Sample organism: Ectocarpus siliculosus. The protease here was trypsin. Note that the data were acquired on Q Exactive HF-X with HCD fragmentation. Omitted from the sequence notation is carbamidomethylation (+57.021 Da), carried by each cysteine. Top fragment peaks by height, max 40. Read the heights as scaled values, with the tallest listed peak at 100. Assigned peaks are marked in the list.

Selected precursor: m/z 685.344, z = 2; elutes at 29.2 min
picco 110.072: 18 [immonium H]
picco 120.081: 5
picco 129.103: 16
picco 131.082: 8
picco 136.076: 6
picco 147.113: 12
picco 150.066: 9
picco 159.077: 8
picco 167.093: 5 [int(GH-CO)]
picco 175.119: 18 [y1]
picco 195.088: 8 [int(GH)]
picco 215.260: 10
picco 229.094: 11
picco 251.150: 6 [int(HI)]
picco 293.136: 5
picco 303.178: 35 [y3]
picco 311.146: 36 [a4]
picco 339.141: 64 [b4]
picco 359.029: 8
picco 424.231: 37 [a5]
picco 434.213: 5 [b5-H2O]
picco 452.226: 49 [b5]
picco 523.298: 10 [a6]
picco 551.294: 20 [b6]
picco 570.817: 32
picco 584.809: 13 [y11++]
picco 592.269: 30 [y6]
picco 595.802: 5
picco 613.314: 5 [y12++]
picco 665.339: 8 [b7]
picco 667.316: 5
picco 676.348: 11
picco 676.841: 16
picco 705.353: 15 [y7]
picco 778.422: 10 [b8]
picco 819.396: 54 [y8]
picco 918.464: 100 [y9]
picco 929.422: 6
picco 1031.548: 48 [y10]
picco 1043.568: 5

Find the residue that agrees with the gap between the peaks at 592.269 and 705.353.
The observed gap, 113.084, agrees with the residue mass of leucine or isoleucine (L/I), 113.084.

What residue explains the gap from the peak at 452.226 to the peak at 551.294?
That is a gap of 99.068, so it matches valine (V) (residue mass 99.068).

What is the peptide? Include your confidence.
1. GSGHIVNISSDAGR, probability 99%

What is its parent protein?
NADP-dependent 3-hydroxy acid dehydrogenase YdfG (Esi_0000_0399, D8LBE2), residues 134 to 147.

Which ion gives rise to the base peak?
Peak at m/z 918.464, assigned y9: the last 9 residues (VNISSDAGR), charge 1+.

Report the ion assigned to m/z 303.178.
m/z 303.178, ion y3, the last 3 residues (AGR), charge 1+.